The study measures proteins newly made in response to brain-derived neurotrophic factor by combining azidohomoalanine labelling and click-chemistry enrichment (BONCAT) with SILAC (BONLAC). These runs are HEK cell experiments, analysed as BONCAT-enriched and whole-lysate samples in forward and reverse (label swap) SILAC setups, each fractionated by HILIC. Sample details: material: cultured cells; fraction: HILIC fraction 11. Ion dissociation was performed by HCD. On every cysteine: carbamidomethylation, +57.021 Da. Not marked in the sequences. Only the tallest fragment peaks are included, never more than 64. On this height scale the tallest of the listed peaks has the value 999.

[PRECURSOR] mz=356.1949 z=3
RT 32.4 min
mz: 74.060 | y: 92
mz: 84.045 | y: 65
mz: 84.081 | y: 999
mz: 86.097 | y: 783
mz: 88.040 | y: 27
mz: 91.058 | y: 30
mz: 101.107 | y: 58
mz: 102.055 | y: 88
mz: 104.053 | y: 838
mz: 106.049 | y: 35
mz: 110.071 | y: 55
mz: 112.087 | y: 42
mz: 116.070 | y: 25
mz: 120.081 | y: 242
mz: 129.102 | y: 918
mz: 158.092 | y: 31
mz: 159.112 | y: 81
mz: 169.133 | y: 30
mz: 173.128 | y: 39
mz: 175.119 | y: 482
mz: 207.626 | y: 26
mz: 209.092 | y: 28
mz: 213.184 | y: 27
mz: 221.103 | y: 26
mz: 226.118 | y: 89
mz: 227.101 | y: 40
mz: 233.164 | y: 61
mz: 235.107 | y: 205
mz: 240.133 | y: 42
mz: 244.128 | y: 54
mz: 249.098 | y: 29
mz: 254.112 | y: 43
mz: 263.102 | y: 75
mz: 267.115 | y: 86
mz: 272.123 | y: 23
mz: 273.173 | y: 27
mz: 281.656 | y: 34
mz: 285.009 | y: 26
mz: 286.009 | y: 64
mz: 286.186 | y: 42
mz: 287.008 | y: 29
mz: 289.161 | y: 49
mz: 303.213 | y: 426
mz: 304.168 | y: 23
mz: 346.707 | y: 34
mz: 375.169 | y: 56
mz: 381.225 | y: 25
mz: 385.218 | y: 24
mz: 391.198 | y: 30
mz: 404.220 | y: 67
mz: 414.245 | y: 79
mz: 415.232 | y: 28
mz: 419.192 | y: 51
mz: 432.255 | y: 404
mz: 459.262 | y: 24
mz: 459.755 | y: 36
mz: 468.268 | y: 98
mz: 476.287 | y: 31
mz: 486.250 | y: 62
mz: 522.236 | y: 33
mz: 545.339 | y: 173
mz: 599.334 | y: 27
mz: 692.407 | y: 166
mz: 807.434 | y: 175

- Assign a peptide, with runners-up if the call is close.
  1. MKDFLEKR	almost certain, 99%

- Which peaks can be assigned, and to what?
  Imm-E-H2O at 84.045, Imm-K-NH3 at 84.081, Imm-L/I at 86.097, Imm-D at 88.040, Imm-K at 101.107, Imm-E at 102.055, Imm-M at 104.053, Imm-R-NH3 at 112.087, Imm-F at 120.081, y1-NH3 at 158.092, y1 at 175.119, y3-H2O++ at 207.626, int. DF-CO at 235.107, int. KD at 244.128, int. DF at 263.102, y4++ at 273.173, y2-NH3 at 286.186, y2 at 303.213, y5++ at 346.707, b3 at 375.169, int. KDF at 391.198, y6++ at 404.220, y3-H2O at 414.245, y3-NH3 at 415.232, y3 at 432.255, y7-H2O++ at 459.262, y7-NH3++ at 459.755, y7++ at 468.268, b4 at 522.236, y4 at 545.339, y5 at 692.407, y6 at 807.434

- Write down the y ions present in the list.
  y1, y2, y3, y4, y5, y6 and y7.

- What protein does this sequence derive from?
  Cilia- and flagella-associated protein 161 (CFAP161, Q6P656), residues 26 to 33.